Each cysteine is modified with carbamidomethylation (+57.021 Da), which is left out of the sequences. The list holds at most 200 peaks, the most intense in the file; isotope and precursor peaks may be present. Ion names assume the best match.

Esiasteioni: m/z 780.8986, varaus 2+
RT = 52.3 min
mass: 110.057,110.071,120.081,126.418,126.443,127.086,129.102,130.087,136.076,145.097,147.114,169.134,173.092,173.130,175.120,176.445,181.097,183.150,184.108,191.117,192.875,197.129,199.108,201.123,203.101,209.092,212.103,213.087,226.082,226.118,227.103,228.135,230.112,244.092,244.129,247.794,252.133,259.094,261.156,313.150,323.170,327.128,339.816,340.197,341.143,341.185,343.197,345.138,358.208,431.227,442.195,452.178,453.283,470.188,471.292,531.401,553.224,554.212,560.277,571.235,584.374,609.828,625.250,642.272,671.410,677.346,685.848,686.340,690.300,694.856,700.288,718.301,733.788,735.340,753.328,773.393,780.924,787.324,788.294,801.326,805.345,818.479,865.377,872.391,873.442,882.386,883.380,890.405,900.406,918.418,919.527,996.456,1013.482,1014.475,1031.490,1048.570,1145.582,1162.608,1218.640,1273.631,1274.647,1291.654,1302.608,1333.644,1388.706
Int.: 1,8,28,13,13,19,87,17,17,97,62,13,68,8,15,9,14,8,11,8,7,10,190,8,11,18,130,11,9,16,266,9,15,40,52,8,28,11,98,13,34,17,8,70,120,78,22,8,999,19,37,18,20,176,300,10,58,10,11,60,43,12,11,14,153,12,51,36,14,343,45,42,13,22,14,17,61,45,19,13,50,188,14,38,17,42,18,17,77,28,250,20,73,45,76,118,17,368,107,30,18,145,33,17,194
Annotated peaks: 120.081 is imm F, 129.102 is y1-H2O, 130.087 is y1-NH3, 145.097 is a2, 147.114 is y1, 173.092 is b2, 173.130 is int. SI-CO, 181.097 is int. TP-H2O, 184.108 is int. PN-CO, 199.108 is int. TP, 201.123 is int. SI, 209.092 is int. PE-H2O, 212.103 is int. PN, 226.082 is int. EN-H2O, 227.103 is int. PE, 244.092 is int. EN, 244.129 is y2-NH3, 252.133 is b3-H2O, 261.156 is y2, 327.128 is int. NET-H2O, 340.197 is y3-H2O, 341.185 is y3-NH3, 345.138 is int. NET, 358.208 is y3, 442.195 is int. TPEN, 453.283 is y4-H2O, 470.188 is int. PENE, 471.292 is y4, 571.235 is int. PENET, 584.374 is y5, 625.250 is b6-NH3, 642.272 is b6, 671.410 is y6, 685.848 is y12-H2O²⁺, 686.340 is y12-NH3²⁺, 694.856 is y12²⁺, 718.301 is int. PENETF, 818.479 is y7, 919.527 is y8, 1048.570 is y9, 1145.582 is y10-NH3, 1162.608 is y10, 1291.654 is y11, 1388.706 is y12
Sequence: ATPENETFSILPNK (firm)
Mods: none
Calculated monoisotopic mass: 1559.7831 Da
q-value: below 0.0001
Protein: aldehyde dehydrogenase (NAD(+)) (SMACR_03754, A0A8S8ZIJ7)
Cleavage: one end was not made by the enzyme

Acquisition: The sample derives from Sordaria macrospora. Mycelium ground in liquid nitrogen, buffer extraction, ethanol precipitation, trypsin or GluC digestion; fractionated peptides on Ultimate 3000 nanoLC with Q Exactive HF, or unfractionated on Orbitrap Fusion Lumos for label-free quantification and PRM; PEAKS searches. The sample: strain: R19027 (wild type); genotype: wild type; genome: PRJNA391581; material: mycelium; time: 7 days; medium: BMM liquid medium; method: trypsin digestion, pH 8. The protein sample was treated with trypsin for digestion.